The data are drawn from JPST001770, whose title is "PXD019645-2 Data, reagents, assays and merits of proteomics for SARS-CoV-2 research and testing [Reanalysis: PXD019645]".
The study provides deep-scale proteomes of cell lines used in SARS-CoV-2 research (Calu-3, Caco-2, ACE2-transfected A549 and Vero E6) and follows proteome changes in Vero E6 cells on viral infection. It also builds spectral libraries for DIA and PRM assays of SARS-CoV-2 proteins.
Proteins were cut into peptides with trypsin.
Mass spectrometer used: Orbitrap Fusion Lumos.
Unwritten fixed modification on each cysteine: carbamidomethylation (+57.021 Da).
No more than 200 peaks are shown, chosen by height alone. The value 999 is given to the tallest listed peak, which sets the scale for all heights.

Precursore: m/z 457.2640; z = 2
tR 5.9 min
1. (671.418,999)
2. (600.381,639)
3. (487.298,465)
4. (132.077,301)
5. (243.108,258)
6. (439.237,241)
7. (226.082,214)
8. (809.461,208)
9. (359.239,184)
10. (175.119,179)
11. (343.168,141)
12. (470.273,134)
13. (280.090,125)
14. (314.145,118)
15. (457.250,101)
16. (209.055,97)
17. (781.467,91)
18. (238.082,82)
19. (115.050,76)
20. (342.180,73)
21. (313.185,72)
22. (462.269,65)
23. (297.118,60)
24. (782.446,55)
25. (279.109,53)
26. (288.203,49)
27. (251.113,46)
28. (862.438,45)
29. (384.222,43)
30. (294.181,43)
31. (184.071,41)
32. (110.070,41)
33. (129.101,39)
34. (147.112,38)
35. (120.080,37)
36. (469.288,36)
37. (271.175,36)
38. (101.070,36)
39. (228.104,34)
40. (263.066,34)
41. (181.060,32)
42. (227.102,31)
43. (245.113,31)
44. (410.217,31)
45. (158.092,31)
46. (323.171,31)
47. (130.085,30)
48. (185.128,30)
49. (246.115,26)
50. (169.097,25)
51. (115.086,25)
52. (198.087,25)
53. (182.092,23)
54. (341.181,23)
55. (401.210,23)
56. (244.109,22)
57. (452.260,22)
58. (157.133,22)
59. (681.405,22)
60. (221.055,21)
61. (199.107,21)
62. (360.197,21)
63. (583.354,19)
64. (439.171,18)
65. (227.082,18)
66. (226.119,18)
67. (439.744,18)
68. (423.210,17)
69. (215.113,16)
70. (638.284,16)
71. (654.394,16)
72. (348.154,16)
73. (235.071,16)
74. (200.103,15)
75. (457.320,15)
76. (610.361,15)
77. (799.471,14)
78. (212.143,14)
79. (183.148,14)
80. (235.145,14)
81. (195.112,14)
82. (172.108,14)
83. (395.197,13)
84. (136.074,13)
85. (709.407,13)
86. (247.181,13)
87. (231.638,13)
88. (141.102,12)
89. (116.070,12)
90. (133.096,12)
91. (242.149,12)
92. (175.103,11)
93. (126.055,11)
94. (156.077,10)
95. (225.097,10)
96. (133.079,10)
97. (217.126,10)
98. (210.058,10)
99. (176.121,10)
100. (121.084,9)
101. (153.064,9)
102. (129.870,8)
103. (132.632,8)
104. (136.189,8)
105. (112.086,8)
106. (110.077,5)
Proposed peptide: NQAIQALR [good, 85%]; else NQALQALR [speculative, 10%]
I/L variants: identical fragment masses.
Calculated mass: 912.5141 Da | Error: -0.7 ppm | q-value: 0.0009 | Observed mass: 912.513 Da | Residues whose order the peaks leave open: none
Peak identities, assuming the first:
175.119 y1
288.203 y2
359.239 y3
487.298 y4
600.381 y5
671.418 y6
799.471 y7
243.108 b2
314.145 b3
158.092 y1-NH3
271.175 y2-NH3
469.288 y4-H2O
470.273 y4-NH3
583.354 y5-NH3
654.394 y6-NH3
782.446 y7-NH3
225.097 b2-H2O
226.082 b2-NH3
297.118 b3-NH3
215.113 a2
157.133 int(AI-CO)
172.108 int(QA-CO)
185.128 int(AI)
200.103 int(QA)
242.149 int(IQ)
313.185 int(QAI)
384.222 int(AIQA)
101.070 imm(Q)
112.086 imm(R-NH3)
176.121 y1 iso1
244.109 b2 iso1